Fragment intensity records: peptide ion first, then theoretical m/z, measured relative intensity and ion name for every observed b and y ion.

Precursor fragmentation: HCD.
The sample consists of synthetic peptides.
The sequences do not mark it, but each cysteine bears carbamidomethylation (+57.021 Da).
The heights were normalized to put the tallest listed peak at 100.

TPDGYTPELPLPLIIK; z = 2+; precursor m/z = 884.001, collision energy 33
147.1128: 13 y1+
199.1077: 15 b2+
260.1969: 24 y2+
314.1347: 18 b3+
371.1561: 29 b4+
373.2809: 13 y3+
486.3650: 2 y4+
534.2195: 37 b5+
566.8707: 6 y10++
583.4178: 70 y5+
617.3945: 3 y11++
635.2672: 31 b6+
696.5018: 3 y6+
793.5546: 47 y7+
833.4767: 4 y15++
861.3625: 5 b8+
906.6387: 12 y8+
974.4465: 14 b9+
1035.6813: 4 y9+
1071.4993: 1 b10+
1132.7340: 100 y10+
1184.5834: 17 b11+
1233.7817: 33 y11+
1394.7202: 4 b13+
1396.8450: 5 y12+
1453.8665: 5 y13+
1507.8043: 1 b14+
1568.8934: 5 y14+

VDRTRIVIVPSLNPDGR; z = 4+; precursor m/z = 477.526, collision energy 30
175.1190: 2 y1+
222.6137: 27 y4++
232.1404: 29 y2+
279.6352: 4 y5++
347.1674: 10 y3+
412.9189: 1 b11+++
420.7561: 3 b7++
444.2201: 61 y4+
477.2982: 14 b8++
526.8324: 45 b9++
558.2631: 19 y5+
575.3588: 3 b10++
618.8748: 100 b11++
671.3471: 1 y6+
675.4168: 35 b12++
732.4383: 13 b13++

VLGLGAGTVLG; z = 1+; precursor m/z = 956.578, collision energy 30
189.1234: 12 y2+
213.1598: 34 b2+
270.1812: 97 b3+
288.1918: 9 y3+
383.2653: 34 b4+
440.2867: 28 b5+
511.3239: 62 b6+
517.2980: 6 y6+
568.3453: 25 b7+
574.3195: 22 y7+
669.3930: 100 b8+
687.4036: 6 y8+
744.4250: 9 y9+
768.4614: 59 b9+
881.5455: 12 b10+

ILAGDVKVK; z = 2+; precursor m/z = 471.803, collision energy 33
147.1128: 19 y1+
227.1754: 30 b2+
246.1812: 7 y2+
298.2125: 3 b3+
323.2001: 1 y6++
358.7187: 4 y7++
374.2762: 13 y3+
415.2607: 6 y8++
473.3446: 15 y4+
588.3715: 4 y5+
645.3930: 25 y6+
716.4301: 100 y7+
796.4927: 1 b8+
829.5142: 30 y8+

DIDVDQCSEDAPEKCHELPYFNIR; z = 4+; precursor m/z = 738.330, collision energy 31
175.1190: 13 y1+
229.1183: 45 b2+
344.1452: 53 b3+
402.2459: 5 y3+
405.2189: 13 y6++
549.3143: 8 y4+
594.8116: 3 y9++
674.8270: 5 y10++
712.3777: 5 y5+
738.8745: 37 y11++
755.6736: 8 y18+++
809.4304: 100 y6+
850.3580: 3 b21+++
851.9221: 53 y13++
869.7249: 3 y21+++
887.4407: 47 y14++
908.0673: 13 y22+++
922.5145: 29 y7+
944.9542: 26 y15++
1009.4755: 13 y16++
1051.5571: 18 y8+
1052.9915: 42 y17++
1133.0068: 34 y18++
1197.0361: 5 y19++
1254.5496: 11 y20++
1348.6467: 13 y10+
1476.7416: 5 y11+

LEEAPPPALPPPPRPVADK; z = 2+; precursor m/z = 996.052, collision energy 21
774.9485: 100 y15++
810.4670: 10 y16++
918.4931: 30 b9+
1073.6102: 40 y10+

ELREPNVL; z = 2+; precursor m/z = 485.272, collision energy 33
132.1019: 43 y1+
231.1703: 11 y2+
243.1339: 8 b2+
370.1903: 4 b6++
419.7245: 6 b7++
528.2776: 8 b4+
625.3304: 4 b5+
727.4097: 6 y6+
739.3734: 100 b6+
838.4418: 18 b7+

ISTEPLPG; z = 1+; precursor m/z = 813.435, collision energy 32
173.0921: 100 y2+
201.1234: 7 b2+
286.1761: 5 y3+
302.1711: 3 b3+
383.2289: 19 y4+
431.2137: 13 b4+
528.2664: 20 b5+
641.3505: 12 b6+

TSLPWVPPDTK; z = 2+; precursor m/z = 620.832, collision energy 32
147.1128: 3 y1+
189.0870: 8 b2+
248.1605: 14 y2+
363.1874: 1 y3+
460.2402: 5 y4+
470.2504: 34 y8++
526.7924: 2 y9++
557.2930: 100 y5+
656.3614: 21 y6+
842.4407: 8 y7+
939.4935: 21 y8+

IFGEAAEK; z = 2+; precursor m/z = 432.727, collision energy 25
147.1128: 3 y1+
261.1598: 21 b2+
276.1554: 4 y2+
318.1812: 2 b3+
347.1925: 3 y3+
376.1847: 6 y7++
418.2296: 7 y4+
547.2722: 3 y5+
604.2937: 100 y6+
751.3621: 56 y7+

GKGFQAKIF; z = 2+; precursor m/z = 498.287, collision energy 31
166.0863: 62 y1+
186.1237: 100 b2+
243.1452: 18 b3+
279.1703: 58 y2+
359.2057: 10 b7++
377.2183: 4 y6++
390.2136: 9 b4+
415.7478: 76 b8++
469.7766: 12 y8++
478.3024: 21 y4+
518.2722: 14 b5+
589.3093: 57 b6+
606.3610: 14 y5+
717.4042: 94 b7+
753.4294: 11 y6+
810.4509: 53 y7+
830.4883: 30 b8+

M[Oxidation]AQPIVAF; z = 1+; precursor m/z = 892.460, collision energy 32
166.0863: 3 y1+
219.0798: 25 b2+
237.1234: 2 y2+
336.1918: 8 y3+
347.1384: 100 b3+
444.1911: 6 b4+
546.3286: 34 y5+
557.2752: 20 b5+
656.3436: 17 b6+
674.3872: 3 y6+
727.3807: 5 b7+

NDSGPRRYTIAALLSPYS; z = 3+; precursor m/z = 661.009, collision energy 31
106.0499: 5 y1+
269.1132: 7 y2+
366.1660: 30 y3+
453.1980: 4 y4+
616.3126: 2 b11++
651.8311: 21 b12++
708.3731: 39 b13++
764.9152: 34 b14++
808.4312: 100 b15++
856.9576: 1 b16++
938.4892: 6 b17++

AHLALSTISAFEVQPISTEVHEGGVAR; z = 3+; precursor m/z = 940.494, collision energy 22
209.1033: 67 b2+
322.1874: 33 b3+
506.3085: 33 b5+
676.3519: 67 y13++
807.4723: 33 b8+
963.4894: 33 y18++
1007.0054: 100 y19++
1063.5475: 67 y20++
1114.0713: 33 y21++
1157.5873: 100 y22++
1214.1294: 67 y23++
1249.6479: 67 y24++
1306.1899: 67 y25++
1351.6964: 67 y13+